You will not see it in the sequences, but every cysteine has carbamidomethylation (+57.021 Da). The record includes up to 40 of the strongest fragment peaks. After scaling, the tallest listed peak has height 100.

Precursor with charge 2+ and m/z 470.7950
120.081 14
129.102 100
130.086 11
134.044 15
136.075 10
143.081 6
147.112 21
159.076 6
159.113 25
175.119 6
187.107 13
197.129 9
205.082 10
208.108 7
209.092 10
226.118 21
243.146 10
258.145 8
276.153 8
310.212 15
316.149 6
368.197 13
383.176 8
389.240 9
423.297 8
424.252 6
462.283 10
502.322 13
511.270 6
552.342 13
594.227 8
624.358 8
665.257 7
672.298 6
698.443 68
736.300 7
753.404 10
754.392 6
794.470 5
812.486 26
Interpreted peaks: 147.112 is y1 +K; 276.153 is y2 +E; 389.240 is y3 +L; 502.322 is y4 +L; 698.443 is y6 +PV; 812.486 is y7 +N; 243.146 is b2 +KN; 552.342 is b5 +PVL; 794.470 is b7 +LE; 129.102 is y1-H2O; 130.086 is y1-NH3; 258.145 is y2-H2O; 226.118 is b2-NH3; 462.283 is precursor-NH3++; 310.212 is internal PVL; 423.297 is internal PVLL; 424.252 is internal NPVL
Matches: {"KNPVLLEK": "secure, 99%"}
Modified residues: none; Molecular formula: C43H77N11O12; Cleavages seen: 6 of 7

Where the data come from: Proteins were subjected to digestion with trypsin. The fragmentation method was HCD.